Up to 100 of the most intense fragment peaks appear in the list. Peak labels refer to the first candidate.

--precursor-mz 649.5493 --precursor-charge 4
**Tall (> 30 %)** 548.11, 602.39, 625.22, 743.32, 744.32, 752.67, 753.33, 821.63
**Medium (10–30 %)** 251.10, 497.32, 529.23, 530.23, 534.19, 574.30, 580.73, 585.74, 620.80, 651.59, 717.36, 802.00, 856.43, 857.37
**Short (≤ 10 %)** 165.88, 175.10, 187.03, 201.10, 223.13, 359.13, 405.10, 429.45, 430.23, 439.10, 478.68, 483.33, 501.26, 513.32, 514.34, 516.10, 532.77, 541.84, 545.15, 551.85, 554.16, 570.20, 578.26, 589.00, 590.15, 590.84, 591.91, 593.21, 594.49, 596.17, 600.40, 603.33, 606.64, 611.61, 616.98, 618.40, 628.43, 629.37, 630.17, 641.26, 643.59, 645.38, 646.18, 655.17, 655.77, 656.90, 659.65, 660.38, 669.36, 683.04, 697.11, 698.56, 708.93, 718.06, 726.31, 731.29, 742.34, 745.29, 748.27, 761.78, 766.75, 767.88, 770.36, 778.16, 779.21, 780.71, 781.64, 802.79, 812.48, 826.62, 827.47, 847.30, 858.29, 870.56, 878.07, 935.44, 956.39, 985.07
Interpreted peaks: 175.10 = y1+ | 359.13 = b1+ | 405.10 = y3+ | 430.23 = b2+ | 497.32 = b7++ | 529.23 = b3+ | 534.19 = y4+ | 548.11 = y14-H3PO4+++ | 580.73 = y14+++ | 602.39 = y10-H3PO4++ | 618.40 = y15+++ | 625.22 = precursor-H3PO4++++ | 628.43 = b4+ | 645.38 = precursor-H2O++++ | 651.59 = y10++ | 717.36 = y12-H3PO4++ | 743.32 = b5+ | 744.32 = b5+ M+1 | 752.67 = y13-H3PO4++ | 778.16 = y6+ | 802.00 = y13++ | 821.63 = y14-H3PO4++ | 847.30 = y7-H3PO4+ | 856.43 = b6+ | 857.37 = b6+ M+1
Assignment: (+229.16)-EAVVDLHADDSRIS(+79.97)EDETER
How sure: low, 55%
Alternative assignments: (+229.16)-EAVVDLHADDS(+79.97)RISEDETER - low, 40%
Same sequence; the site is what is uncertain.
Measured neutral mass: 2594.168 Da

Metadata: Origin (species): Homo sapiens. Recorded for this sample: material: liver biopsy; clinical group: chronic hepatitis C virus infection; treatment: before and after direct-acting antiviral therapy mixed in TMT plex. Instrument for these spectra: Orbitrap Fusion. The fragment scans are low resolution (about ±0.5 m/z).